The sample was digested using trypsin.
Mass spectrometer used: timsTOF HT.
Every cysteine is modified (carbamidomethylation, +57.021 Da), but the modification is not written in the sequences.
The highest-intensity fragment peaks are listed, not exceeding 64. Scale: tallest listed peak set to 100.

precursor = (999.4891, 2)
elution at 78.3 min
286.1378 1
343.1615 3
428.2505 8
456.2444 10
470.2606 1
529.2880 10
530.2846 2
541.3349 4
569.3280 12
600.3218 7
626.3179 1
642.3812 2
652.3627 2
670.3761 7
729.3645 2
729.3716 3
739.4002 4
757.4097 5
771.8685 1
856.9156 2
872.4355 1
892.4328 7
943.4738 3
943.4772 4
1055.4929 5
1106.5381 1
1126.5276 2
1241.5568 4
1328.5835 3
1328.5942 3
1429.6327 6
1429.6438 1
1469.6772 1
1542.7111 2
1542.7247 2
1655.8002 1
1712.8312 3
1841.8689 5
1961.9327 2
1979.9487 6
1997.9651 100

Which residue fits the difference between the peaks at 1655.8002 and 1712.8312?
Gap of 57.0310 observed, consistent with residue mass 57.0215 for glycine (G).

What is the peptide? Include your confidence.
GVEGIITSN[+0.9840]AYYEAPWAR, probability 0.99

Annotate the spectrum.
- 1997.9651: prec
- 569.3280: b6
- 456.2444: b5
- 529.2880: y4
- 428.2505: a5
- 670.3761: b7
- 892.4328: y7
- 600.3218: y5
- 1055.4929: y8
- 1841.8689: y16
- 757.4097: b8
- 1241.5568: y10
- 541.3349: a6
- 739.4002: b8-H2O
- 343.1615: b4
- 1712.8312: y15
- 943.4738: b10
- 1328.5942: y11
- 1542.7247: y13
- 1126.5276: y9
- 729.3645: y6
- 856.9156: y15 2+
- 642.3812: a7
- 652.3627: b7-H2O
- 1469.6772: b14
- 872.4355: b9
- 1106.5381: b11
- 771.8685: y13 2+
- 1655.8002: y14
- 1429.6438: y12
- 286.1378: b3

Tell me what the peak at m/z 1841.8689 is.
m/z 1841.8689 is identified as y16, representing the last 16 residues (EGIITSNAYYEAPWAR), charge 1+.

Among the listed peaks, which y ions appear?
y4, y5, y6, y7, y8, y9, y10, y11, y12, y13, y14, y15 and y16.

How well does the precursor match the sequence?
We calculate m/z 999.4838, so the error is +5.3 ppm.

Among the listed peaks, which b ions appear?
b3, b4, b5, b6, b7, b8, b9, b10, b11 and b14.